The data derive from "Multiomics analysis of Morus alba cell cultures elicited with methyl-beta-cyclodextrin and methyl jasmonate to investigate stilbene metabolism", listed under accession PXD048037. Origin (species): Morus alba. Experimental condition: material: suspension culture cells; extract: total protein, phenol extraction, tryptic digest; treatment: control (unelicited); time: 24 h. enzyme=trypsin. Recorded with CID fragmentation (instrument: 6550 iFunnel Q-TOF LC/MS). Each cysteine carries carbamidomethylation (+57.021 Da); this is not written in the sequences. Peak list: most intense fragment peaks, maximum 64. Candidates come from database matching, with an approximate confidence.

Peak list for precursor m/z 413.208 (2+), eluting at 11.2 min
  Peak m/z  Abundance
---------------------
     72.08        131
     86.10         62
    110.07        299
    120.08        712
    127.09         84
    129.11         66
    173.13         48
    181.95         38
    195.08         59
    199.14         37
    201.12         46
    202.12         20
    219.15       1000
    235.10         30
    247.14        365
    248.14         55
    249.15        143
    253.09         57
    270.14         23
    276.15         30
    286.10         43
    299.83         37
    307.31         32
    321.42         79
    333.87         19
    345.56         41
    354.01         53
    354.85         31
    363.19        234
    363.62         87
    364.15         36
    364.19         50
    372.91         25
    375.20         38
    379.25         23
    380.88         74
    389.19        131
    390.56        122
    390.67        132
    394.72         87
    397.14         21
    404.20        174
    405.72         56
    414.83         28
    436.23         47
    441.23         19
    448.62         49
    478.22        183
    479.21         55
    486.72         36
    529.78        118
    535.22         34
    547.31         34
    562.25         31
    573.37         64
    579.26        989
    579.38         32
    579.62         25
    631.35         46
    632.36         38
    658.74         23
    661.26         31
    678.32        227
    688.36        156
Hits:
#1 FVSEESK (0.40)
Ion assignments: 72.08 = imm V; 120.08 = imm F; 219.15 = a2; 247.14 = b2; 363.19 = y3; 404.20 = p-H2O(2+); 579.26 = y5; 678.32 = y6